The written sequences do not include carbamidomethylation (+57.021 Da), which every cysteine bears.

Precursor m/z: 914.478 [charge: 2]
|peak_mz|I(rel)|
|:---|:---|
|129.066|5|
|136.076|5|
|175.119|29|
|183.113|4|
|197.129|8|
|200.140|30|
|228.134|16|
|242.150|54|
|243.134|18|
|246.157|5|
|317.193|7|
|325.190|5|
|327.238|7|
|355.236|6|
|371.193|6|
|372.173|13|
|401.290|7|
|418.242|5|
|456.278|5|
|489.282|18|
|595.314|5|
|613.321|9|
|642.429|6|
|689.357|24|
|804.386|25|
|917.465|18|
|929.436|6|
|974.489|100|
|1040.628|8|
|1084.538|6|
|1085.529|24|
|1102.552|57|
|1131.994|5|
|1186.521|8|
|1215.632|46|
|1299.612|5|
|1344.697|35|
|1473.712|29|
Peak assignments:
m/z 175.119: y1 +R
m/z 246.157: y2 +A
m/z 317.193: y3 +A
m/z 418.242: y4 +T
m/z 489.282: y5 +A
m/z 689.357: y7 +AE
m/z 804.386: y8 +D
m/z 917.465: y9 +L
m/z 974.489: y10 +G
m/z 1102.552: y11 +Q
m/z 1215.632: y12 +L
m/z 1473.712: y14 +EE
m/z 129.066: b2 +AG
m/z 242.150: b3 +I
m/z 355.236: b4 +L
m/z 613.321: b6 +EE
m/z 1084.538: y11-H2O
m/z 1085.529: y11-NH3
m/z 595.314: b6-H2O
m/z 327.238: a4
m/z 243.134: internal LE
m/z 371.193: internal ELQ
Candidate: AGILEELQGLDAEATAAR (confidence 0.99)
Modified residues: none
Calculated mass: 1826.9374 Da
Explained intensity: 75%
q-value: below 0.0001
Order taken from the database: A1-G2, A12-E13

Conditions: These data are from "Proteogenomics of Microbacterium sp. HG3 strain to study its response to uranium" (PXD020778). Sample species: Microbacterium sp. The sample: strain: HG3. The proteins were cleaved with trypsin. The instrument in this experiment was Q Exactive HF.